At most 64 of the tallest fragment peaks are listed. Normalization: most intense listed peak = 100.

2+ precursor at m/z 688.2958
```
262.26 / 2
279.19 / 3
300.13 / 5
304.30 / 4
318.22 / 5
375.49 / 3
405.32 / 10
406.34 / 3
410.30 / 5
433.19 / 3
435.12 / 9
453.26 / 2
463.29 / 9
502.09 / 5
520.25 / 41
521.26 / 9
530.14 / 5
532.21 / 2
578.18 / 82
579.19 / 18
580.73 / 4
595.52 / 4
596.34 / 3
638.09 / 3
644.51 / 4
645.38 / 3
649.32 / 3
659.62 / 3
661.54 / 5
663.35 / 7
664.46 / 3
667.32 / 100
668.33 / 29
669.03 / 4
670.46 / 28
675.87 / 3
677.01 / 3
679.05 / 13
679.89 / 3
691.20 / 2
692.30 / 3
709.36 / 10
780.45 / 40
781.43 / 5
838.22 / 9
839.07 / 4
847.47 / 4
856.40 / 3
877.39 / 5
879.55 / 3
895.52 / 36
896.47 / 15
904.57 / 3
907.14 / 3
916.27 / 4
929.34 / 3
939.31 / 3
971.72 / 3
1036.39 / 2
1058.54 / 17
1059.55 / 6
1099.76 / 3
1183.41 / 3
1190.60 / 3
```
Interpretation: EGMYDIFDTER - 99%
Elemental formula: C59H86N14O22S | Precursor error: +0.6 ppm | Matched intensity: 71% | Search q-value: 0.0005 | Measured neutral mass: 1374.577 Da | Order not fixed by the main ion series: E1-M3, E10-R11
Annotated peaks: b3-H2O at 300.13; y2 at 304.30; b3 at 318.22; y3 at 405.32; y3 M+1 at 406.34; a4 at 453.26; b4-H2O at 463.29; y4 at 520.25; y4 M+1 at 521.26; b5-H2O at 578.18; b5-H2O M+1 at 579.19; y5-H2O at 649.32; y5 at 667.32; y5 M+1 at 668.33; b6 at 709.36; y6 at 780.45; y6 M+1 at 781.43; b7 at 856.40; y7-H2O at 877.39; y7 at 895.52; y7 M+1 at 896.47; y8 at 1058.54; y8 M+1 at 1059.55

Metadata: The study's record names Bathymodiolus thermophilus and Bathymodiolus azoricus. Recorded for this sample: material: gill tissue. The enzyme used for digestion was trypsin. MS2 resolution: low (0.5 m/z tolerance).